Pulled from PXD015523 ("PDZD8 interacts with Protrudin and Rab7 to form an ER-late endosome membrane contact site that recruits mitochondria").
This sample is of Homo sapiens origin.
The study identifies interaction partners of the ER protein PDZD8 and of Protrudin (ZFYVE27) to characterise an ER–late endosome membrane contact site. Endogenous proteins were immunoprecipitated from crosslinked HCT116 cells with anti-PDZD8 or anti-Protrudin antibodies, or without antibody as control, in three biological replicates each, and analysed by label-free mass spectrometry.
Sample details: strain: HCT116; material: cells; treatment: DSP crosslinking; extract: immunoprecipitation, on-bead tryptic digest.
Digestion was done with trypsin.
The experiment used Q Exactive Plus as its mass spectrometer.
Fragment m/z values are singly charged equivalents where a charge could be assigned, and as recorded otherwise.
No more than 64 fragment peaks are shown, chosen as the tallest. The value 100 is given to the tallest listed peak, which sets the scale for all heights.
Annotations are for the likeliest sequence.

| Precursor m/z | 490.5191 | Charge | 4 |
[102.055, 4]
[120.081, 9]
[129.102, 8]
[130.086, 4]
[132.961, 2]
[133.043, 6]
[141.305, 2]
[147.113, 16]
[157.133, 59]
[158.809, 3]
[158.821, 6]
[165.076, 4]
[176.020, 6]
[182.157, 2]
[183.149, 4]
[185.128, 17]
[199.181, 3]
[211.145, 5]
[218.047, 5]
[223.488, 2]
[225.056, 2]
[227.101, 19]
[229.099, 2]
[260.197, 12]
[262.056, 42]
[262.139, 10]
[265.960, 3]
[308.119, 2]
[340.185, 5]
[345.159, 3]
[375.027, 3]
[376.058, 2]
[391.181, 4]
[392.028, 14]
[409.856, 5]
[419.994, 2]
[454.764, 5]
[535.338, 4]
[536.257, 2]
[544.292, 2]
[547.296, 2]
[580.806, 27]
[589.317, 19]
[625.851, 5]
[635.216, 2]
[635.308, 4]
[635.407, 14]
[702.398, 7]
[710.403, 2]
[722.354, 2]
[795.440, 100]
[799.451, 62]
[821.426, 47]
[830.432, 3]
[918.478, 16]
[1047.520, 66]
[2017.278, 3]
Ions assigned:
y1 147.113
y2 262.139
y3 391.181
y5 589.317
y6 702.398
y7 799.451
b6 722.354
b7 821.426
b8 918.478
b9 1047.520
b10++ 580.806
y1-H2O 129.102
y1-NH3 130.086
internal LP-CO 183.149
internal LP 211.145
internal PE 227.101
internal PEL 340.185
E immonium 102.055
Likeliest peptide: GHRIEEVPELPLVVEDK, probability 0.99
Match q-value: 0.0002
Protein: Large ribosomal subunit protein uL4 (RPL4, P36578)
Position in protein: 141-157
Organism: Homo sapiens
Measured neutral mass: 1958.047 Da
Residues whose order the peaks leave open: G1-E6